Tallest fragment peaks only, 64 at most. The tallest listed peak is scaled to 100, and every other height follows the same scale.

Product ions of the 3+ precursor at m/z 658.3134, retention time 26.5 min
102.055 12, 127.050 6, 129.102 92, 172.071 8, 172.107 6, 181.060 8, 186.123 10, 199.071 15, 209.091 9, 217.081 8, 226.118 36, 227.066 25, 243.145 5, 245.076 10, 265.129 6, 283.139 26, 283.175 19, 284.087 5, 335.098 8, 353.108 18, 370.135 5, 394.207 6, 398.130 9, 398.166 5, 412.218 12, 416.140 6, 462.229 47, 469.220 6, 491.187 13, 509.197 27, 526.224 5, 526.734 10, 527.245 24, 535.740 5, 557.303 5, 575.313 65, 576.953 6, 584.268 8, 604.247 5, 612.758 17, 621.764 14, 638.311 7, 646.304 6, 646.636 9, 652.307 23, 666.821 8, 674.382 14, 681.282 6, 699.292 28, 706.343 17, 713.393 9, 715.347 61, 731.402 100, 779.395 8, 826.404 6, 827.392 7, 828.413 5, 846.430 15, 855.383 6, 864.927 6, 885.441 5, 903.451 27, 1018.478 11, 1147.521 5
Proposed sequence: IGWSLTTSGM(ox)LLGEEEFS
Estimated confidence: 0.40
Next best: none
Neutral mass: 1971.918 Da
Peaks accounted for:
102.055,immonium E
557.303,b5+
652.307,parent-H2O+++
828.413,b8-H2O+
846.430,b8+
885.441,b9-H2O+
903.451,b9+

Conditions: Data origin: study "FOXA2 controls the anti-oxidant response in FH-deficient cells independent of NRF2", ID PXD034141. The sample is from Mus musculus. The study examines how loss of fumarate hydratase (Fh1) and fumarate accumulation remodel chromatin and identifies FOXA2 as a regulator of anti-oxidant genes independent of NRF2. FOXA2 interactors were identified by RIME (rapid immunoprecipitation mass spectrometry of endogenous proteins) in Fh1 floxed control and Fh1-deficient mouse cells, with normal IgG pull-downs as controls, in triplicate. The sample: strain: Fh1-/- clone 1 cell line; material: cells; genotype: Fh1 knockout; treatment: normal IgG pull-down; time: 48 hours culture; extract: RIME immunoprecipitation, on-bead tryptic digest. Digestion enzyme: trypsin. These are HCD spectra acquired on Q Exactive HF.